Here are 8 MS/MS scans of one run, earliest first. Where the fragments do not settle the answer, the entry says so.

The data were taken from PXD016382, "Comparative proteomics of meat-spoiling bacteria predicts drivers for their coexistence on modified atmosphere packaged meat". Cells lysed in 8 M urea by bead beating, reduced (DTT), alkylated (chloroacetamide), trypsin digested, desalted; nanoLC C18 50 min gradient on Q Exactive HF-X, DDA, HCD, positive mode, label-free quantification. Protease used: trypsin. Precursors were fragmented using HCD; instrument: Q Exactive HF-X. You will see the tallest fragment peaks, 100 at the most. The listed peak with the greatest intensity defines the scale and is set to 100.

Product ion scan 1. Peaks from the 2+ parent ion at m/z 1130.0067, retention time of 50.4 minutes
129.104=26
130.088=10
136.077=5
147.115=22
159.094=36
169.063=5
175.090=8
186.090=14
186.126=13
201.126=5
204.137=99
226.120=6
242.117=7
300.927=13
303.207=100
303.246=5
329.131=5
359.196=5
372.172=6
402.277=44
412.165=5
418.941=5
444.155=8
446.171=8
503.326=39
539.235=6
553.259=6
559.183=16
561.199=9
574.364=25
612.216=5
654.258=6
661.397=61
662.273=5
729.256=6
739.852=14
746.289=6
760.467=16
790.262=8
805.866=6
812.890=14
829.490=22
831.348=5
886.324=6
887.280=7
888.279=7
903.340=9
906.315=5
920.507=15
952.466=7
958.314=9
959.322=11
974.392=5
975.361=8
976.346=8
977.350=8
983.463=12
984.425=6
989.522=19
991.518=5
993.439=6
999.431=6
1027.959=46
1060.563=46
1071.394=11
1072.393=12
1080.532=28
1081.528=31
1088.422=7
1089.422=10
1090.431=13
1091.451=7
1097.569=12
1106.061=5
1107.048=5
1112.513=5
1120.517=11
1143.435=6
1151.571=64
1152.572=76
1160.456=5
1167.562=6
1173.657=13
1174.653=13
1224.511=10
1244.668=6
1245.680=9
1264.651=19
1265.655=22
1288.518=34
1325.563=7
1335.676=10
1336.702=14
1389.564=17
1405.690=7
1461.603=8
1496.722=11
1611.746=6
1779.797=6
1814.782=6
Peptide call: ALSDGPQSLTPENYMDM[Oxidation]MNK via the M+1 peak - 40% / ALSDGPQSLTPENYMDMM[Oxidation]NK via the M+1 peak - 25%
Same sequence; the site is what is uncertain.
Interpreted peaks (best match): {"147.12": "y1", "539.24": "y4", "654.26": "y5", "1288.52": "y10", "1389.56": "y11", "1814.78": "y15", "129.10": "y1-H2O", "130.09": "y1-NH3", "1224.51": "y10-CH4SO", "1325.56": "y11-CH4SO", "952.47": "b10-H2O", "1120.52": "precursor-H2O^2", "136.08": "imm(Y)"}

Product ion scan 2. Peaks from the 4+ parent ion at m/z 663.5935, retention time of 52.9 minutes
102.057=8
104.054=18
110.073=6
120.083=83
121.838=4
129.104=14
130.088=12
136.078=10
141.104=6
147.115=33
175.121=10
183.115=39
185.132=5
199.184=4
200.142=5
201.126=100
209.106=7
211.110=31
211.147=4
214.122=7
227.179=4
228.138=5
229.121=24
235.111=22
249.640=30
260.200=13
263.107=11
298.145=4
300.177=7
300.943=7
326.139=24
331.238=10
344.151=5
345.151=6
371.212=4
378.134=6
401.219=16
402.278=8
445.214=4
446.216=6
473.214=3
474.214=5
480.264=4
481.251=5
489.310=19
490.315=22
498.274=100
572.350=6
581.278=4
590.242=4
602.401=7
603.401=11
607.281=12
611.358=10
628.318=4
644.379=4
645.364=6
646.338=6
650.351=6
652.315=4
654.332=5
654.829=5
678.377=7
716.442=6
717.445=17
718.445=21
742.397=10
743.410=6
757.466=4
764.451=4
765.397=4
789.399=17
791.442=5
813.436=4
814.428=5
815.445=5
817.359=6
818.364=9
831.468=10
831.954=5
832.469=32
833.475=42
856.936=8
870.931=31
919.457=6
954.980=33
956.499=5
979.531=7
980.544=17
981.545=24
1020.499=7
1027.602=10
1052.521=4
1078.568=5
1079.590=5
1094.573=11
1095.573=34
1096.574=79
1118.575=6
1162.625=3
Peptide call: TDAGVHALGQVIHYDYPAMIPPER via the M+1 peak - 99%
Protein's organism: Carnobacterium maltaromaticum
Interpreted peaks: {"175.12": "y1", "401.22": "y3", "498.27": "y4", "249.64": "y4^2", "611.36": "y5", "742.40": "y6", "813.44": "y7", "581.28": "b6", "652.32": "b7", "765.40": "b8", "1162.63": "b12", "650.35": "b13^2", "789.40": "b15^2", "870.93": "b16^2", "919.46": "b17^2", "954.98": "b18^2", "1020.50": "b19^2", "480.26": "y4-H2O", "481.25": "y4-NH3", "228.14": "int. AGV", "102.06": "imm(E)", "104.05": "imm(M)", "110.07": "imm(H)", "136.08": "imm(Y)"}

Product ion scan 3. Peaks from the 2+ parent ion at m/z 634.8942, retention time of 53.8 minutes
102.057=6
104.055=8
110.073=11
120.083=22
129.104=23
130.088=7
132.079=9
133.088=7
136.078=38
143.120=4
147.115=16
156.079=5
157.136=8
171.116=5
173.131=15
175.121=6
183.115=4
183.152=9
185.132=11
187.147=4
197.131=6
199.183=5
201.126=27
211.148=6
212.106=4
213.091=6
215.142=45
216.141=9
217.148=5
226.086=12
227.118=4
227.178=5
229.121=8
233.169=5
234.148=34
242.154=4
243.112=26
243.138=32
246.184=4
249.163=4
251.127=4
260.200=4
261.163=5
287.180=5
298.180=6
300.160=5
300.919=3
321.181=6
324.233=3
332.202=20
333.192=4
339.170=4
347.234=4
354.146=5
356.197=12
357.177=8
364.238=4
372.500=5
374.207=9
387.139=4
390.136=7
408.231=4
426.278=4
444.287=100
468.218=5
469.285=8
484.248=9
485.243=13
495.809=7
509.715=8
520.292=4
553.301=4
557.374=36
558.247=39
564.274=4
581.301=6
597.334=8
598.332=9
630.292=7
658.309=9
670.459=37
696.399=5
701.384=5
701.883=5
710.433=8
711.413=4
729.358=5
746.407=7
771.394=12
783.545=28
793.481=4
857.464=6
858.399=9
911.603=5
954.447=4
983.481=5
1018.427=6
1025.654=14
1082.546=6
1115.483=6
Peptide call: LENQLLLPISK via the M+1 peak - 99%
Protein's organism: Carnobacterium maltaromaticum
Interpreted peaks: {"147.12": "y1", "234.15": "y2", "347.23": "y3", "444.29": "y4", "557.37": "y5", "670.46": "y6", "783.55": "y7", "911.60": "y8", "1025.65": "y9", "243.14": "b2", "485.24": "b4", "598.33": "b5", "711.41": "b6", "129.10": "y1-H2O", "130.09": "y1-NH3", "426.28": "y4-H2O", "339.17": "b3-H2O", "468.22": "b4-NH3", "581.30": "b5-NH3", "215.14": "a2", "298.18": "int. PIS", "324.23": "int. LLP", "356.20": "int. NQL", "469.29": "int. NQLL", "102.06": "imm(E)"}

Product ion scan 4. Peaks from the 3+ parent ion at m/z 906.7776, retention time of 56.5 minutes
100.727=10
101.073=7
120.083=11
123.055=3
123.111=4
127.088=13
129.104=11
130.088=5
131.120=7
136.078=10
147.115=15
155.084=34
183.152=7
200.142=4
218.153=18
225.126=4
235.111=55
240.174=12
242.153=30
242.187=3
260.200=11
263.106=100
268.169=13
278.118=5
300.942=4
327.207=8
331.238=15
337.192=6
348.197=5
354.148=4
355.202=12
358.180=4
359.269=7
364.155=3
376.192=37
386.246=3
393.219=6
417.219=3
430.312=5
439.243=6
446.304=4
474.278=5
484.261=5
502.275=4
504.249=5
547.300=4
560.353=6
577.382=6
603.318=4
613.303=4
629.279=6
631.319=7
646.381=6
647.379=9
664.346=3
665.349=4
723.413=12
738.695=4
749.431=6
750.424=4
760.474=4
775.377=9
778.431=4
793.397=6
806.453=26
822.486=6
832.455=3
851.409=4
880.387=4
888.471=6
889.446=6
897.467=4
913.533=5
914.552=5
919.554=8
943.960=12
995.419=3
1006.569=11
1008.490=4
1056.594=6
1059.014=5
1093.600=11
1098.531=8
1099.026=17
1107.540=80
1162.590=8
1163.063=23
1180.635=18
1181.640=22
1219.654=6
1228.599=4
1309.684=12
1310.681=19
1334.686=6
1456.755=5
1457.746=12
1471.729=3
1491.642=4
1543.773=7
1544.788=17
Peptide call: DFIQPTESVDNHDYSFVYNSVLK via the M+1 peak - 99%
Protein's organism: Carnobacterium maltaromaticum
Interpreted peaks: {"147.12": "y1", "260.20": "y2", "359.27": "y3", "446.30": "y4", "560.35": "y5", "723.41": "y6", "822.49": "y7", "1056.59": "y9", "1219.65": "y10", "1334.69": "y11", "1471.73": "y12", "793.40": "y13^2", "943.96": "y16^2", "1008.49": "y17^2", "1059.01": "y18^2", "1107.54": "y19^2", "263.11": "b2", "376.19": "b3", "504.25": "b4", "129.10": "y1-H2O", "130.09": "y1-NH3", "1098.53": "y19-H2O^2", "1099.03": "y19-NH3^2", "1163.06": "y20-NH3^2", "358.18": "b3-H2O", "235.11": "a2", "348.20": "a3", "242.15": "int. IQ", "278.12": "int. YN", "101.07": "imm(Q)", "120.08": "imm(F)", "136.08": "imm(Y)"}

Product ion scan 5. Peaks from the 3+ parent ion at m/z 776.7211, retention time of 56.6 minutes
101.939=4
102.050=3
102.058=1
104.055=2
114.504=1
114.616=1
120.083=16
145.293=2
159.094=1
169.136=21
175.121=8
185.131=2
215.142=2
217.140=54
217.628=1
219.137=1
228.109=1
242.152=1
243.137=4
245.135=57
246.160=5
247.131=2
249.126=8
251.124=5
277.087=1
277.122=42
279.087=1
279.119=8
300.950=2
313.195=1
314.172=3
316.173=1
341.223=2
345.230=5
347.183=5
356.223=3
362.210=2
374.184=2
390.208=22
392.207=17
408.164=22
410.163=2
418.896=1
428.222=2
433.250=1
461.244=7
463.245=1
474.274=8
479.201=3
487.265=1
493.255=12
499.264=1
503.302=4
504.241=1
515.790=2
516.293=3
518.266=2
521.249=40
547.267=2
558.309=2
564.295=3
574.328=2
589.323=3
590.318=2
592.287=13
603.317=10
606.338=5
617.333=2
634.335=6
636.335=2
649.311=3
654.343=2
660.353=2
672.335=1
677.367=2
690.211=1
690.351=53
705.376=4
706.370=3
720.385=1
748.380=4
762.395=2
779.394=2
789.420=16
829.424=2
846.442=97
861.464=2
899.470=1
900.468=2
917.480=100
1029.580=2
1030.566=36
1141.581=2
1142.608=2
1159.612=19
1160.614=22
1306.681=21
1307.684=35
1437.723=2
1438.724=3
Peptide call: no reliable match

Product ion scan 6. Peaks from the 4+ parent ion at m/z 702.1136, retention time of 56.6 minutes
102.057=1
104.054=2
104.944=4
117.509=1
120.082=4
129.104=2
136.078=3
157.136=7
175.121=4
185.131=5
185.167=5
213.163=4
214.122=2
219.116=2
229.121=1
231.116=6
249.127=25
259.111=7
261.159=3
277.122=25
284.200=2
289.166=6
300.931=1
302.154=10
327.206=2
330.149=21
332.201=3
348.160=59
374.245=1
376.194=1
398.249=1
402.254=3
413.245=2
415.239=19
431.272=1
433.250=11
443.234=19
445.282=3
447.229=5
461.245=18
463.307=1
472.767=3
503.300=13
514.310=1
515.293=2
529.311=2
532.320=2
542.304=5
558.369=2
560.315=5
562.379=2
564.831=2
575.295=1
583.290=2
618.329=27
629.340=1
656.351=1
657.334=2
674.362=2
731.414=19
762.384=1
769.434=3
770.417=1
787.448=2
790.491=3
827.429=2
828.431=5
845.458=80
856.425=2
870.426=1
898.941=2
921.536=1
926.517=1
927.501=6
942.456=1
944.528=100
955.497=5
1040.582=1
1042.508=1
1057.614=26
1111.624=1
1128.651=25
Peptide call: VILHVIDMSGSEGRDPFDDYLAINK via the M+1 peak - 90%
Protein's organism: Carnobacterium maltaromaticum
Interpreted peaks: {"261.16": "y2", "374.25": "y3", "445.28": "y4", "558.37": "y5", "762.38": "y13^2", "870.43": "y15^2", "898.94": "y16^2", "942.46": "y17^2", "213.16": "b2", "463.31": "b4", "562.38": "b5", "790.49": "b7", "921.54": "b8", "1042.51": "b19^2", "129.10": "y1-H2O", "185.17": "a2", "102.06": "imm(E)", "104.05": "imm(M)", "120.08": "imm(F)", "136.08": "imm(Y)"}

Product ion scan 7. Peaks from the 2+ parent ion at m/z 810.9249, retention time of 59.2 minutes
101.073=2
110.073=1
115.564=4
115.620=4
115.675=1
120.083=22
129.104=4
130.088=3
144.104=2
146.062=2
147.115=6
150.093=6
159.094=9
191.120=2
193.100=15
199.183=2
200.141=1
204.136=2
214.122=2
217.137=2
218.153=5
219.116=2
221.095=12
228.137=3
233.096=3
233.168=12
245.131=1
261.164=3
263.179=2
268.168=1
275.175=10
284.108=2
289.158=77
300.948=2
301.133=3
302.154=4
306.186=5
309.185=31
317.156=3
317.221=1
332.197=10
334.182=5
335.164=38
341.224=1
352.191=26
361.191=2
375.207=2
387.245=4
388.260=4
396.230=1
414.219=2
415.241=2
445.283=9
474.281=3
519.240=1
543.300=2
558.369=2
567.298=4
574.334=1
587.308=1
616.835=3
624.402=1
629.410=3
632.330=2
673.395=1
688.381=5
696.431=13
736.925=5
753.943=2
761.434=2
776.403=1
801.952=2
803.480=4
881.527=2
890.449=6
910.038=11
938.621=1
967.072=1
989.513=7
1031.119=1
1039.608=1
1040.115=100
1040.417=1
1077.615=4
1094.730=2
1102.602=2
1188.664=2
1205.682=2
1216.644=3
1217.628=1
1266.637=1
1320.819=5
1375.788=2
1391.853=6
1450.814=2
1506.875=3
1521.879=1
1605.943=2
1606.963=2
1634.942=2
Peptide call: AFWNLVNW[Oxidation]EQVAK - 40%
Interpreted peaks: {"147.12": "y1", "218.15": "y2", "317.22": "y3", "445.28": "y4", "574.33": "y5", "776.40": "y6", "890.45": "y7", "989.51": "y8", "1102.60": "y9", "1216.64": "y10", "219.12": "b2", "519.24": "b4", "632.33": "b5", "129.10": "y1-H2O", "130.09": "y1-NH3", "200.14": "y2-H2O", "191.12": "a2", "101.07": "imm(Q)", "120.08": "imm(F)", "159.09": "imm(W)"}

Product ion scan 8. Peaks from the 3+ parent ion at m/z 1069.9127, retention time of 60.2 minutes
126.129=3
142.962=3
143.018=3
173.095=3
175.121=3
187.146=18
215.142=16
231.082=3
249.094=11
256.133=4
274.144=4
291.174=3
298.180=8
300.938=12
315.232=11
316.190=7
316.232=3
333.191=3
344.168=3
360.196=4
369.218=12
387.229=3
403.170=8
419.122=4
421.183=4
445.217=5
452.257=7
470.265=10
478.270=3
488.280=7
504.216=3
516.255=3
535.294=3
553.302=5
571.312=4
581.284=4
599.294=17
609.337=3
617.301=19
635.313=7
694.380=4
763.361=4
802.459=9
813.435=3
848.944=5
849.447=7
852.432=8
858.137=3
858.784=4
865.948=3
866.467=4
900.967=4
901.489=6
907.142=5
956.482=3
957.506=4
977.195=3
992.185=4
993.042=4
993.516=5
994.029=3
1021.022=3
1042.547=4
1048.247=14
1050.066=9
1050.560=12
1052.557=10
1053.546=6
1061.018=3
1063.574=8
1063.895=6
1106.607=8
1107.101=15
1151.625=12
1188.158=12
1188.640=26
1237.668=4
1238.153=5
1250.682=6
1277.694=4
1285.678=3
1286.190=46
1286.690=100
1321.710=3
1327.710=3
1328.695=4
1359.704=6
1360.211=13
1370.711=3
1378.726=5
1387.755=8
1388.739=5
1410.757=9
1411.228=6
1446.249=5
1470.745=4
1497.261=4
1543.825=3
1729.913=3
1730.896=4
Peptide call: TLTATM[Oxidation]PVYLN[Deamidated]ALAGEGVHVVTVNEYLASR via the M+1 peak - 80% / TLTATM[Oxidation]PVYLNALAGEGVHVVTVNEYLASR via the M+2 peak - 5%
A deamidated peptide is hard to tell from a heavier isotope of the unmodified one.
Interpreted peaks (best match): {"175.12": "y1", "333.19": "y3", "609.34": "y5", "852.43": "y7", "1052.56": "y9", "1151.63": "y10", "1250.68": "y11", "1387.76": "y12", "694.38": "y12^2", "1543.83": "y14", "1729.91": "y16", "900.97": "y17^2", "957.51": "y18^2", "993.04": "y19^2", "1050.56": "y20^2", "1107.10": "y21^2", "1188.64": "y22^2", "1238.15": "y23^2", "1286.69": "y24^2", "1360.21": "y25^2", "1410.76": "y26^2", "1446.25": "y27^2", "215.14": "b2", "316.19": "b3", "387.23": "b4", "488.28": "b5", "635.31": "b6", "1370.71": "y12-NH3", "1277.69": "y24-H2O^2", "1378.73": "y26-CH4SO^2", "298.18": "b3-H2O", "369.22": "b4-H2O", "470.27": "b5-H2O", "571.31": "b6-CH4SO", "617.30": "b6-H2O", "813.44": "b8-H2O", "1388.74": "b13-H2O", "187.15": "a2", "1063.57": "precursor-H2O^3", "1063.90": "precursor-NH3^3", "173.10": "int. TA", "231.08": "int. TM[Oxidation]-H2O", "249.09": "int. TM[Oxidation]", "256.13": "int. TAT-H2O", "274.14": "int. TAT", "344.17": "int. M[Oxidation]PV", "360.20": "int. PVY", "421.18": "int. TATM[Oxidation]", "445.22": "int. TM[Oxidation]PV"}